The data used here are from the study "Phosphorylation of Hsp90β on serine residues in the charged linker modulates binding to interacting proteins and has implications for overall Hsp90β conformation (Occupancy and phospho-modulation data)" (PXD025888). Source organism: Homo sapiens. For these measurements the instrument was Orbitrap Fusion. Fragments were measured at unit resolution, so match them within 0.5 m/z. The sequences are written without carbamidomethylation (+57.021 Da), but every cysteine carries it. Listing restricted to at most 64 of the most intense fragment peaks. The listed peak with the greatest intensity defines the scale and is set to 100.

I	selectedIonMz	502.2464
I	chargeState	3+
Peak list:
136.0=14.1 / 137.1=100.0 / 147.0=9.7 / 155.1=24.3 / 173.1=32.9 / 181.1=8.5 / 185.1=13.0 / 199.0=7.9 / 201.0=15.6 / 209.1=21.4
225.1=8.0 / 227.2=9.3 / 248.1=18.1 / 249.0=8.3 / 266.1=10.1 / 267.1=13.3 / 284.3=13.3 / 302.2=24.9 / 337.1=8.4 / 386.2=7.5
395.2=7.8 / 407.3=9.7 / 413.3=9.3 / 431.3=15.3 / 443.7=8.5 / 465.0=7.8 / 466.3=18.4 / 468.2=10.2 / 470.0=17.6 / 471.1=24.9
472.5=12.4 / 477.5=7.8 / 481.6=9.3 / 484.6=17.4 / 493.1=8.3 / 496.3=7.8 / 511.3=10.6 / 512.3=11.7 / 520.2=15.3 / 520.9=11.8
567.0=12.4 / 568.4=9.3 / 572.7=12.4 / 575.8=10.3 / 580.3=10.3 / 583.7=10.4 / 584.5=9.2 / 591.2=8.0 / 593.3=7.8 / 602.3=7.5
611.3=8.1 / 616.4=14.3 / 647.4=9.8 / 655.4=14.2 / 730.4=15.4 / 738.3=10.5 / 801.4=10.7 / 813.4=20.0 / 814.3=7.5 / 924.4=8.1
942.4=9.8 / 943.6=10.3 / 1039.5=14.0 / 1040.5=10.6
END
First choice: AEK[Label:13C(6)15N(2)]EPEGTSHEFK[Label:13C(6)15N(2)], 0.99
Mods: a heavy SILAC label on K3 and a heavy SILAC label on K13
Chemical formula: C52[13C]12H97N13[15N]4O24
Precursor error: -0.2 ppm
Share of listed intensity explained: 44%
Bonds covered: 10 of 12
From protein: Metal-response element-binding transcription factor 2 (MTF2, Q9Y483)
Precursor neutral mass: 1503.717 Da
Residues whose order the peaks leave open: A1-E2, G7-T8
Interpreted peaks:
y1-H2O: 137.1
y1: 155.1
a2: 173.1
b2: 201.0
y2: 302.2
b3: 337.1
y7²⁺: 407.3
y3-H2O: 413.3
y3: 431.3
b4: 466.3
precursor-H2O³⁺: 496.3
y9²⁺: 520.2
y4: 568.4
b11-H2O²⁺: 593.3
b11²⁺: 602.3
y5: 655.4
y7: 813.4
y7 M+1: 814.3
y8: 942.4
y9: 1039.5
y9 M+1: 1040.5